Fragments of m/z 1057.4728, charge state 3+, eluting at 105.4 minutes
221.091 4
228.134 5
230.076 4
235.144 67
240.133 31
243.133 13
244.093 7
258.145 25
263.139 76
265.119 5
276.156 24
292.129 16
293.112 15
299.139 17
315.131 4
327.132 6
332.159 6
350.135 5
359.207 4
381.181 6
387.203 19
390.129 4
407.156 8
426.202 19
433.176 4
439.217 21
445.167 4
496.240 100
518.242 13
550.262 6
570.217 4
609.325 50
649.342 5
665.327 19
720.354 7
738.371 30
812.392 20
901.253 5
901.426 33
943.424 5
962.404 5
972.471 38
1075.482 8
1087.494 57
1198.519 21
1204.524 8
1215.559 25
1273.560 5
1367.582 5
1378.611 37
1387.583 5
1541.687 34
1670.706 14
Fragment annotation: y2 +EK 276.156 | y3 +Y 439.217 | y4 +G 496.240 | y5 +I 609.325 | y6 +E 738.371 | y7 +Y 901.426 | y8 +A 972.471 | y9 +D 1087.494 | y10 +Q 1215.559 | y11 +Y 1378.611 | y12 +Y 1541.687 | y13 +E 1670.706 | b2 +VY 263.139 | b3 +Y 426.202 | b6 +PAA 665.327 | b7 +F 812.392 | b8 +M 943.424 | b11 +TND 1273.560 | b12 +N 1387.583 | y2-H2O 258.145 | y6-H2O 720.354 | y10-NH3 1198.519 | a2 235.144 | internal GY 221.091 | internal NL 228.134 | internal ND 230.076 | internal PAA 240.133 | internal LE 243.133 | internal QD 244.093 | internal EY-CO 265.119 | internal YQ 292.129 | internal EY 293.112 | internal YY-CO 299.139 | internal QDA 315.131 | internal YY 327.132 | internal YPA 332.159 | internal DAY 350.135 | internal PAAF 387.203 | internal YQD 407.156 | internal TNDN 445.167 | internal PAAFM 518.242 | internal YYQD 570.217
Peptide call: VYYPAAFMTNDNLEYYQDAYEIGYEK, firm
Formula: C147H200N30O47S; Monoisotopic mass: 3169.3903 Da; Mass error: +2.0 ppm; Explained intensity: 94%; Cleavages seen: 19 of 25; Precursor neutral mass: 3169.397 Da; Order not shown by the fragments: V1-Y2, P4-A6, T9-D11, E25-K26

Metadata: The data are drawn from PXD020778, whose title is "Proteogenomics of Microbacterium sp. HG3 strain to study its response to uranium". Organism of origin: Microbacterium sp. Conditions of this sample: strain: HG3. Cleavage enzyme: trypsin. What were the spectra measured on? Q Exactive HF.